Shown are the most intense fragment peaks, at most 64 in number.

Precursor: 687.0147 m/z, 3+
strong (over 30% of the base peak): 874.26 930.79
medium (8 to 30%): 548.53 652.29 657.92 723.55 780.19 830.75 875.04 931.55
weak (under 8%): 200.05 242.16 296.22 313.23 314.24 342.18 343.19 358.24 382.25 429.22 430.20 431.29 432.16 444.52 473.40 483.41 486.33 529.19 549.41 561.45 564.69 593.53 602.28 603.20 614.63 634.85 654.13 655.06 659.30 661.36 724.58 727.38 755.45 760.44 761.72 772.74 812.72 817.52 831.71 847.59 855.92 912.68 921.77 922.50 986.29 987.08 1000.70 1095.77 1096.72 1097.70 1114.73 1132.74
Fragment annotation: 561.45 -> y4+, 760.44 -> y6+, 602.28 -> y9++, 723.55 -> y11++, 780.19 -> y12++, 830.75 -> y13++, 874.26 -> y14++, 930.79 -> y15++, 200.05 -> b2+, 727.38 -> b7+, 657.92 -> y10-H2O++ or y16-NH3+++
Candidate peptides:
* AQLSTILEEEK[+57.0215]AQQEER: less likely, 20%
* AQLSTILEEEKAQQEE[+57.0215]R: less likely, 15%
* AQLSTILEE[+57.0215]EKAQQEER: less likely, 10%
* AQLSTILEEE[+57.0215]KAQQEER: less likely, 10%

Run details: The biological source of the sample is Homo sapiens. The peptides result from digestion with trypsin. For these measurements the instrument was LTQ Orbitrap Velos. Fragment m/z values are accurate only to about 0.5.